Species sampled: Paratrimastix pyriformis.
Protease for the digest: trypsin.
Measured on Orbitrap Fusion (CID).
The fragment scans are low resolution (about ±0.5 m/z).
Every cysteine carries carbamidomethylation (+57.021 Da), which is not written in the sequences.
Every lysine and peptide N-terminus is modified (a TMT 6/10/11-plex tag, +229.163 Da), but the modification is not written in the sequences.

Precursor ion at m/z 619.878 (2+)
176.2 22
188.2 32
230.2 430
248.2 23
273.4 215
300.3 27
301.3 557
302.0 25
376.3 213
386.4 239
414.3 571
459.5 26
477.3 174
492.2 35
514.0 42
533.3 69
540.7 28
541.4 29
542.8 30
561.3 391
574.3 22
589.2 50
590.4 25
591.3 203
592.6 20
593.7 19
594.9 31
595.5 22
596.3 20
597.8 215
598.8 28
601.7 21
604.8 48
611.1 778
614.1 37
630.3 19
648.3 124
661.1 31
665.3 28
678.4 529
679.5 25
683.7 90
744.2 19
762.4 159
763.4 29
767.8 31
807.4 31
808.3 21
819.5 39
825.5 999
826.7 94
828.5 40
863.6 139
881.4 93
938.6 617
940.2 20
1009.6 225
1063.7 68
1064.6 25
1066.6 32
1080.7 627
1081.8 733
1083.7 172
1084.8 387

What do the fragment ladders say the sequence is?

Precursor neutral mass is 1237.741 Da (m/z 619.878, charge state 2+).

The y-ion series, read from the C-terminus, with a start of 19.018 (water plus a proton):
y1 376.3: +357.3 = K(+229.16)
y2 477.3: +101.0 = T
y3 591.3: +114.0 = N
y4 678.4: +87.1 = S
y5 825.5: +147.1 = F
y6 938.6: +113.1 = L/I
Whole peptide (MH+) minus the last y ion: 300.1 = A with the terminal +229.16

From a start of one proton (1.007), the b ions read from the N-terminal end:
b1 301.3: +300.3 = A with the terminal +229.16
b2 414.3: +113.0 = L/I
b3 561.3: +147.0 = F
b4 648.3: +87.0 = S
b5 762.4: +114.1 = N
b6 863.6: +101.2 = T
Final b -> MH+ less water: 357.1 = K(+229.16)

The matched peptide is AIFSNTK, calculated mass 1237.744 Da. Caveat: nothing in these steps tells L from I.

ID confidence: 0.99
Identified fragments:
| m/z | ion |
|---|---|
| 825.5 | y5 |
| 611.1 | prec-H2O++ |
| 938.6 | y6 |
| 414.3 | b2 |
| 301.3 | b1 |
| 678.4 | y4 |
| 561.3 | b3 |
| 386.4 | a2 |
| 273.4 | a1 |
| 376.3 | y1 |
| 591.3 | y3 |
| 477.3 | y2 |
| 762.4 | b5 |
| 863.6 | b6 |
| 648.3 | b4 |
| 826.7 | y5 iso1 |
| 533.3 | a3 |
| 807.4 | y5-H2O |
| 763.4 | b5 iso1 |
| 679.5 | y4 iso1 |
| 574.3 | y3-NH3 |
| 808.3 | y5-H2O iso1 |
| 630.3 | b4-H2O |